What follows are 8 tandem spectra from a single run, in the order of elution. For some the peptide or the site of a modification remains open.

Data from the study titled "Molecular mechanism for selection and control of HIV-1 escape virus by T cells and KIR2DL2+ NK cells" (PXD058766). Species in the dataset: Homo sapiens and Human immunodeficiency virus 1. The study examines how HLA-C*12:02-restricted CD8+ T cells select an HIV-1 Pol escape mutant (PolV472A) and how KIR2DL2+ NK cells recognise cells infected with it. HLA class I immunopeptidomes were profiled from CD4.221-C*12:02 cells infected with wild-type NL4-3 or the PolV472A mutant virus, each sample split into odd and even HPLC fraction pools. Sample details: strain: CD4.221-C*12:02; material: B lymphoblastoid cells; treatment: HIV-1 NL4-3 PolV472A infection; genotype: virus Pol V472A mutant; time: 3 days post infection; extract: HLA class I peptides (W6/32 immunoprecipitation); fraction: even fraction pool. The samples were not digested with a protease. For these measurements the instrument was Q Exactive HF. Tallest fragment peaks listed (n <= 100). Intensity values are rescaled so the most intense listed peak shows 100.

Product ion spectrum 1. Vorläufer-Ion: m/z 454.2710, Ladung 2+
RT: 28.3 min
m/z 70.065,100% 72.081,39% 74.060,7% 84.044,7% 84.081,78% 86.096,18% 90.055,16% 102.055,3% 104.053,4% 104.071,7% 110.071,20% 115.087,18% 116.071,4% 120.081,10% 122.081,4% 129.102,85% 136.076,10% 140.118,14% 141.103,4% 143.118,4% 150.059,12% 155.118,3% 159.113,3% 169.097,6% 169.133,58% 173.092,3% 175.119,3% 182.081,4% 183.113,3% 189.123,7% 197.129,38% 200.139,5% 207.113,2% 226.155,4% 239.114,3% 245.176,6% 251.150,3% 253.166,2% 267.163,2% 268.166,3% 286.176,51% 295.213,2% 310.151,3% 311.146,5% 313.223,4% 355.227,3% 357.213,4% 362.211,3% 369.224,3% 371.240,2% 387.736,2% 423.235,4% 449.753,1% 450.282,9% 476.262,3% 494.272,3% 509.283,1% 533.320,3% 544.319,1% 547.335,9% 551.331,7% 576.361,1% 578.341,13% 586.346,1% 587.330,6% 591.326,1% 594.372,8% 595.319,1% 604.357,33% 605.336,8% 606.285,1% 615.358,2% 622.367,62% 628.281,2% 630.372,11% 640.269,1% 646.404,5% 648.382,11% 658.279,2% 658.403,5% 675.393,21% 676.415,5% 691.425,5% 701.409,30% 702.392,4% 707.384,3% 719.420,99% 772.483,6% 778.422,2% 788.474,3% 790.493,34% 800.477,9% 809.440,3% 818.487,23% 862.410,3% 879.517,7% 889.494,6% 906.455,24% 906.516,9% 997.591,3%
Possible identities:
1. KAIHTAPVA (confident)
Error: -1.4 ppm
Fragment matches:
mz,ion
70.065,Imm-P
719.420,b7
84.081,Imm-K-NH3
622.367,b6
169.133,PV-CO internal
286.176,y3
72.081,Imm-V
197.129,PV internal
790.493,a8
604.357,b6-H2O
701.409,b7-H2O
818.487,b8
110.071,Imm-H
86.096,Imm-L/I
90.055,y1
450.282,b4
800.477,b8-H2O
605.336,b6-NH3
594.372,a6
551.331,b5
74.060,Imm-T
189.123,y2
169.097,AP internal
200.139,b2
691.425,a7
702.392,b7-NH3
423.235,AIHT internal
357.213,y4
313.223,b3
141.103,AP-CO internal
239.114,HT internal
268.166,y3-H2O
533.320,b5-H2O
310.151,HTA internal
251.150,IH internal
183.113,b2-NH3
173.092,TA internal
295.213,b3-H2O
267.163,b5-H2O 2+
595.319,y6

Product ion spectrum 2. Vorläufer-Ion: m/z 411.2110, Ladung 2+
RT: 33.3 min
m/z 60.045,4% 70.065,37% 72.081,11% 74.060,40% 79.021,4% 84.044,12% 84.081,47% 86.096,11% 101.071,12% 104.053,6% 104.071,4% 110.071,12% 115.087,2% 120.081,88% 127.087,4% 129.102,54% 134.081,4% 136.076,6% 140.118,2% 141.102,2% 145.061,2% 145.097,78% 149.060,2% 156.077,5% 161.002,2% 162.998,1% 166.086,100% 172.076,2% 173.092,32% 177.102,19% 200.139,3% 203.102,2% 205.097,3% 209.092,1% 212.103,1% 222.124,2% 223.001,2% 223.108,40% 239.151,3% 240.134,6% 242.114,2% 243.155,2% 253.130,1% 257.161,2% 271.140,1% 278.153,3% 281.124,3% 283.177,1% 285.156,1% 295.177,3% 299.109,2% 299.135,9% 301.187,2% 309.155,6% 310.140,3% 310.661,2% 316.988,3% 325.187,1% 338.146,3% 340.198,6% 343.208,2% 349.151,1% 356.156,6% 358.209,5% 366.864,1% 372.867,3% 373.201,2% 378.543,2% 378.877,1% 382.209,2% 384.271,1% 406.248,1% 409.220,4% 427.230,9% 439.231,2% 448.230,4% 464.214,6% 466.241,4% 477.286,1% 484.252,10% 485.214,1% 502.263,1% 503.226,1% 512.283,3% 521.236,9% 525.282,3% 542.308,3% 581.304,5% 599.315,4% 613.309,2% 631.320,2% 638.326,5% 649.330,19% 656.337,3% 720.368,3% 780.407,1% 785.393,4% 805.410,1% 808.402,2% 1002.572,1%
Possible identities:
1. TAKGPGSGF (confident)
Error: -0.6 ppm
Fragment matches:
mz,ion
166.086,y1
120.081,Imm-F
145.097,a2
84.081,Imm-K-NH3
223.108,y2
74.060,a1
70.065,Imm-P
173.092,b2
649.330,y7
521.236,y6
299.135,GPGS internal
340.198,b4-H2O
464.214,y5
638.326,b8-H2O
581.304,b7-H2O
358.209,b4
60.045,Imm-S
599.315,b7
205.097,y2-H2O
200.139,AK internal
656.337,b8
512.283,b6
310.140,y3
720.368,y8
145.061,GS internal
242.114,PGS internal
257.161,AKG internal
631.320,y7-H2O
301.187,b3
212.103,GPG internal
503.226,y6-H2O
349.151,y4-H2O
283.177,b3-H2O

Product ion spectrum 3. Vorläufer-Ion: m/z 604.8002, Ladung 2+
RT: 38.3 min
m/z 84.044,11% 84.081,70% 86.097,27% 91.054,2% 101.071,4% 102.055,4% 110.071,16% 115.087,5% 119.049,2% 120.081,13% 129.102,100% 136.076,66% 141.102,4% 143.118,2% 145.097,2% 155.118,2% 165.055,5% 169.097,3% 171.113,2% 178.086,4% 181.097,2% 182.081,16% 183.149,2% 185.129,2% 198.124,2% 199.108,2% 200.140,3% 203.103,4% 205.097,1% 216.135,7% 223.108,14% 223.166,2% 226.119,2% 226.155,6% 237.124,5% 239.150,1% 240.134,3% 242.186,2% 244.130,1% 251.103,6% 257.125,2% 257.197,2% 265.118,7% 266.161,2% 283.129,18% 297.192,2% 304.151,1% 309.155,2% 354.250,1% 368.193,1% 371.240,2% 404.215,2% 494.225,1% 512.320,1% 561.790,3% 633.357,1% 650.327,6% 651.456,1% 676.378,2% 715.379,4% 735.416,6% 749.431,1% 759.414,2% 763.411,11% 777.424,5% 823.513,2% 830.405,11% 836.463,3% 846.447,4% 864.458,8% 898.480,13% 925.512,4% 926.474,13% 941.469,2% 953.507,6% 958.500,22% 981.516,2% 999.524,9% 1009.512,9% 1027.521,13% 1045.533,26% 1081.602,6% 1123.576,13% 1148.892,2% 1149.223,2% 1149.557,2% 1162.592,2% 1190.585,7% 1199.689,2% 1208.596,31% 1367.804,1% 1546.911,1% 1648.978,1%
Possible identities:
1. YSKDRIYTY (confident)
Error: -1.2 ppm
Fragment matches:
mz,ion
84.081,Imm-K-NH3
136.076,Imm-Y
1208.596,precursor
86.097,Imm-L/I
1045.533,y8
958.500,y7
283.129,y2
182.081,y1
223.108,a2
1027.521,b8
898.480,a7
926.474,b7
830.405,y6
763.411,b6
1009.512,b8-H2O
999.524,a8
265.118,y2-H2O
735.416,a6
251.103,b2
650.327,b5
715.379,y5
941.469,y7-NH3
494.225,b4

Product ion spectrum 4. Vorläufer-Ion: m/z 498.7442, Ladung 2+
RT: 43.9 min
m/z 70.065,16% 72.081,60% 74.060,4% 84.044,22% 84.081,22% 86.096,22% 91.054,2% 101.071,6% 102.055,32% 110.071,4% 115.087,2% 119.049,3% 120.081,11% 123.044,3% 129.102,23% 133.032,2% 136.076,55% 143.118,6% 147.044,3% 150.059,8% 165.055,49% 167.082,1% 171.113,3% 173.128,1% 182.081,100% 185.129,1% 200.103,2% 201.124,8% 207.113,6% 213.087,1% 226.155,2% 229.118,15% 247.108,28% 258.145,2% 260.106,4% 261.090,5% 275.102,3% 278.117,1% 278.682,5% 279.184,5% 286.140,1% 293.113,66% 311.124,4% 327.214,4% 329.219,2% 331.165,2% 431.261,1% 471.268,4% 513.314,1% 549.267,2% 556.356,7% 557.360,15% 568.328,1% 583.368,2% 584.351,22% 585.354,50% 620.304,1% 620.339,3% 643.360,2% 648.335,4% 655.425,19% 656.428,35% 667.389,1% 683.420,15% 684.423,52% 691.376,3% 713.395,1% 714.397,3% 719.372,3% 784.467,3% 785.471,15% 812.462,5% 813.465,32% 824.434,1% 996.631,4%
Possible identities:
1. FSKADVAQM (leaning)
2. FSNTVIGQM (doubtful)
The evidence is split between these peptides.
Fragment matches for the first candidate:
mz,ion
72.081,Imm-V
84.081,Imm-K-NH3
84.044,Imm-Q-NH3
120.081,Imm-F
150.059,y1
101.071,Imm-Q
207.113,a2
261.090,y2-NH3
648.335,b6
260.106,y2-H2O
691.376,a7
719.372,b7
620.339,a6
549.267,b5
278.117,y2

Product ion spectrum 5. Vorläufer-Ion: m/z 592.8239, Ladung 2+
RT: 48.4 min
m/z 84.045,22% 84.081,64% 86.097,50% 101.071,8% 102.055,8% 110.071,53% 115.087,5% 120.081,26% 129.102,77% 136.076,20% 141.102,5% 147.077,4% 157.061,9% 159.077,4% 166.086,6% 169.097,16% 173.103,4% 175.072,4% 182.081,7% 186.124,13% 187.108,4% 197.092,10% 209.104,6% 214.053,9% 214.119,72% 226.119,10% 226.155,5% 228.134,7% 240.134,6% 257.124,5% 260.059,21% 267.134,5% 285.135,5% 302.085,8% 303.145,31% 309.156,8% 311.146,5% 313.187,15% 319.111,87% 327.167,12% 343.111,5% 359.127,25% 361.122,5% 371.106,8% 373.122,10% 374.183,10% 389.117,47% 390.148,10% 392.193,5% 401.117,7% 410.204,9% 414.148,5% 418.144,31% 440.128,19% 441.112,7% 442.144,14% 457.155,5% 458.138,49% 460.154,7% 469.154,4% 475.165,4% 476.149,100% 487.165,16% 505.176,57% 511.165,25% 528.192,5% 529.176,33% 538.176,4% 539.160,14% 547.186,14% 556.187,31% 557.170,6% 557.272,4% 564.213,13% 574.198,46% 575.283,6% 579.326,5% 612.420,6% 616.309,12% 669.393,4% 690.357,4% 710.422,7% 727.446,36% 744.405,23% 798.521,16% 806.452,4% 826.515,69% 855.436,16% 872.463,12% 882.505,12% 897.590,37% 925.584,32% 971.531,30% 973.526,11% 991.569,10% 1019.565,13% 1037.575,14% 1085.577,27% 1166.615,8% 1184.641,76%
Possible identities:
1. VNVQKELAHF (confident)
Error: -1.4 ppm
Fragment matches:
mz,ion
1184.641,precursor
214.119,b2
84.081,Imm-K-NH3
110.071,Imm-H
86.097,Imm-L/I
303.145,y2
971.531,y8
1085.577,y9
120.081,Imm-F
744.405,y6
84.045,Imm-E-H2O
855.436,y7-NH3
313.187,b3
186.124,a2
1019.565,b9
882.505,b8
616.309,y5
872.463,y7
991.569,a9
197.092,b2-NH3
374.183,y3
101.071,Imm-Q
102.055,Imm-E
166.086,y1
285.135,y2-H2O

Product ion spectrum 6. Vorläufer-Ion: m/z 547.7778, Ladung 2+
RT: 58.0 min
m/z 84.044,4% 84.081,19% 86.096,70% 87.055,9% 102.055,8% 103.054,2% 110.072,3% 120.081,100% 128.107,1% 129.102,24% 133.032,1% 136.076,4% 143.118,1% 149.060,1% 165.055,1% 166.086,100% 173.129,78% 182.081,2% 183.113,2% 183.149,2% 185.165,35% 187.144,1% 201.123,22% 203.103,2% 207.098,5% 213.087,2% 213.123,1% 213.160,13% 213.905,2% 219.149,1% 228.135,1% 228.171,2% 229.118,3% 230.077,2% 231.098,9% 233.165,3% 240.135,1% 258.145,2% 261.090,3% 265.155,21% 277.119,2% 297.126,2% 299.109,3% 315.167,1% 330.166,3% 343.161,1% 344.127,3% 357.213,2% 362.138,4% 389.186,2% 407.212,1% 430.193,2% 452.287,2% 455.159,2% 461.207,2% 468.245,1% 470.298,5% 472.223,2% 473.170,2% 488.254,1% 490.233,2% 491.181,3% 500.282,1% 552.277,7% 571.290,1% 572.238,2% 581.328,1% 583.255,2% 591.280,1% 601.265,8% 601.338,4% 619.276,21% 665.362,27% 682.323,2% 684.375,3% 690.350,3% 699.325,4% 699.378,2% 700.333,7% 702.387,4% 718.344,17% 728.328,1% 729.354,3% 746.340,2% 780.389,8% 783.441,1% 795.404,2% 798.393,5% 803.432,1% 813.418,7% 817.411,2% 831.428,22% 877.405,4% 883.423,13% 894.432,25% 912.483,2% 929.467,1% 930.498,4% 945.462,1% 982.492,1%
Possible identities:
1. SLNDIRTEF (confident)
Error: +0.6 ppm
Fragment matches:
mz,ion
120.081,Imm-F
166.086,y1
173.129,a2
86.096,Imm-L/I
665.362,y5
894.432,y7
201.123,b2
87.055,Imm-N
231.098,TE internal
780.389,y6
102.055,Imm-E
552.277,y4
877.405,y7-NH3
84.044,Imm-E-H2O
229.118,DI internal
230.077,ND internal
430.193,b4
183.113,b2-H2O
203.103,TE-CO internal
213.087,TE-H2O internal
277.119,y2-H2O
699.378,b6
929.467,b8
500.282,IRTE internal
228.135,LN internal
343.161,LND internal
315.167,b3

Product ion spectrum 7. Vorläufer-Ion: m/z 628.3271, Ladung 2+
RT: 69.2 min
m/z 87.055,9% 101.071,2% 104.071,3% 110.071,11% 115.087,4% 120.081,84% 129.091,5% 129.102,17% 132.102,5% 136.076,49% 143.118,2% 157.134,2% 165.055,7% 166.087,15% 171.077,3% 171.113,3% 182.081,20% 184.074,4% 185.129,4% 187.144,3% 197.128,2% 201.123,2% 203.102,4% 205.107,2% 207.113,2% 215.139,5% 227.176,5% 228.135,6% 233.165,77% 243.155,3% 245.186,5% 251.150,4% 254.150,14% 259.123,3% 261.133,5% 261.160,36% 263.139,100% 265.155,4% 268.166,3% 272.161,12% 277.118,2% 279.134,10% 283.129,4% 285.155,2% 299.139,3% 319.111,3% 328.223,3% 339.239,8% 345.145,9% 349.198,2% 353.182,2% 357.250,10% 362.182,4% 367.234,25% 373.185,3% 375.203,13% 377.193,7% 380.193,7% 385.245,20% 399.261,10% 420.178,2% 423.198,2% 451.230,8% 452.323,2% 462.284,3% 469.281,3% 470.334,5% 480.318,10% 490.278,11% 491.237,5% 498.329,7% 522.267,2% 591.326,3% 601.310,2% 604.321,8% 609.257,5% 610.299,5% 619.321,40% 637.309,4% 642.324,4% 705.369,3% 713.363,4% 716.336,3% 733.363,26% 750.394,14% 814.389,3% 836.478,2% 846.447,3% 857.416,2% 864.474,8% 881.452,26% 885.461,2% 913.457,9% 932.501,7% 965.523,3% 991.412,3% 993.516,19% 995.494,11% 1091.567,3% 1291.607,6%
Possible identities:
1. FLNPAAHLEPF (confident)
Error: -0.0 ppm
Fragment matches:
mz,ion
263.139,y2
120.081,Imm-F
233.165,a2
619.321,precursor-H2O 2+
261.160,b2
881.452,y8
993.516,b9
166.087,y1
375.203,b3
490.278,PAAHL internal
110.071,Imm-H
995.494,y9
87.055,Imm-N
451.230,AHLE internal
864.474,b8
377.193,PAAH internal
380.193,HLE internal
228.135,LN internal
251.150,HL internal
642.324,y5
362.182,HLE-H2O internal
713.363,y6
965.523,a9
836.478,a8

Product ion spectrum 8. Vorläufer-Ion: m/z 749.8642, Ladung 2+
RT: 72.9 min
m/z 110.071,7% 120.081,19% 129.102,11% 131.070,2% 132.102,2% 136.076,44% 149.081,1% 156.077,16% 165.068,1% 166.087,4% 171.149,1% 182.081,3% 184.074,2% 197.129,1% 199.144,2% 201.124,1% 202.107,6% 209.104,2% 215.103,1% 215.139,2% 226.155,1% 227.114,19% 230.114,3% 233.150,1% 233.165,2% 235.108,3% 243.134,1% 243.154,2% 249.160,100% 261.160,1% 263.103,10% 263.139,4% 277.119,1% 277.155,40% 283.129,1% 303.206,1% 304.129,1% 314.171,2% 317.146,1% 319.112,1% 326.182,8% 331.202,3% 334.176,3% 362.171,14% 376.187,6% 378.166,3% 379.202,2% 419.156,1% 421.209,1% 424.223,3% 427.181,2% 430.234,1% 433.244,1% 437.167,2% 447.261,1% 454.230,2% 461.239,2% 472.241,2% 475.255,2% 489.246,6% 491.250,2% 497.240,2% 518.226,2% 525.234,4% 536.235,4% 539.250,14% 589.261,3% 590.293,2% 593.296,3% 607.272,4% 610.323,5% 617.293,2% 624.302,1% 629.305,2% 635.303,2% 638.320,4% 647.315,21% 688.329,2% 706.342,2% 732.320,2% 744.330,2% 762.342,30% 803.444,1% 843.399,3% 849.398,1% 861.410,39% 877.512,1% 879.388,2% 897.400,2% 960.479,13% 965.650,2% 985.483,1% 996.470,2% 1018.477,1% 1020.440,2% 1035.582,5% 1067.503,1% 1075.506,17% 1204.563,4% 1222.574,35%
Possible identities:
1. YIFDVVDGTYVAH (confident)
Error: -0.1 ppm
Fragment matches:
mz,ion
249.160,a2
136.076,Imm-Y
277.155,b2
861.410,y8
1222.574,y11
762.342,y7
647.315,y6
120.081,Imm-F
227.114,y2
1075.506,y10
156.077,y1
362.171,FDV internal
539.250,b4
960.479,y9
263.103,FD internal
326.182,y3
110.071,Imm-H
376.187,IFD internal
489.246,y4
610.323,a5
1204.563,y11-H2O
638.320,b5
263.139,YV internal
843.399,y8-H2O
424.223,b3
334.176,YVA internal
235.108,FD-CO internal
314.171,DVV internal
744.330,y7-H2O
461.239,FDVV internal
209.104,y2-H2O
590.293,y5
629.305,y6-H2O
475.255,IFDV internal
437.167,DGTY internal
199.144,VV internal
233.165,IF-CO internal
261.160,IF internal
215.103,DV internal
421.209,GTYV internal
171.149,VV-CO internal